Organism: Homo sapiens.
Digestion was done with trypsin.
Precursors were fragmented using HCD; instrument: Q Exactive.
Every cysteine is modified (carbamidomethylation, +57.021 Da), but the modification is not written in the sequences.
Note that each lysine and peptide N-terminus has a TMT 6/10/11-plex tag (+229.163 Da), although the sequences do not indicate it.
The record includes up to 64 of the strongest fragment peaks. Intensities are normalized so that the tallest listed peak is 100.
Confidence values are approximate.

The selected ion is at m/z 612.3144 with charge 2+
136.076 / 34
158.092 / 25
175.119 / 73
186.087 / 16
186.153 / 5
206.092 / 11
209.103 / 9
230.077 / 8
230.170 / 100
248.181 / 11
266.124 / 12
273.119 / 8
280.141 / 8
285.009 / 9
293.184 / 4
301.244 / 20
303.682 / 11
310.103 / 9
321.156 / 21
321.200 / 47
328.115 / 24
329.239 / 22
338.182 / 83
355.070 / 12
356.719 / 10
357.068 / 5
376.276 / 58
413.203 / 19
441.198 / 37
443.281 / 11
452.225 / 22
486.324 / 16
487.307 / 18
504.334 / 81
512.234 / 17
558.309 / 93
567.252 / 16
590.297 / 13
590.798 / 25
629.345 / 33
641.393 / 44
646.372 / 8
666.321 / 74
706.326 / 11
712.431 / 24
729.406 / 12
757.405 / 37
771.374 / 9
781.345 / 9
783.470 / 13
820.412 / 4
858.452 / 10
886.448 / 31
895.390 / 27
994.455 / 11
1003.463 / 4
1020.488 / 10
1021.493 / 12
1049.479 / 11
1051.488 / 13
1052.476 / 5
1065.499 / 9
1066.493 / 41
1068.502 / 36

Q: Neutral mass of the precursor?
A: The expression (m/z − 1.00728) × 2 evaluates to 1222.614 Da.

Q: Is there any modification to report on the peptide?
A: No, nothing to report.

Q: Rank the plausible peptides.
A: VNDAQEYR
P(correct): 0.99
Could also be: none

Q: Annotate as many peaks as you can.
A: 136.076 (imm(Y)), 158.092 (y1-NH3), 175.119 (y1), 230.170 (intact tag), 301.244 (a1), 321.156 (y2-NH3), 329.239 (b1), 338.182 (y2), 443.281 (b2), 558.309 (b3), 629.345 (b4), 666.321 (y5), 729.406 (a5), 757.405 (b5), 781.345 (y6), 858.452 (a6), 886.448 (b6), 895.390 (y7)

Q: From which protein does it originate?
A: Fetuin-B (FETUB, Q9UGM5), residues 67 to 74.

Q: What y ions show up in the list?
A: y1, y2, y5, y6 and y7.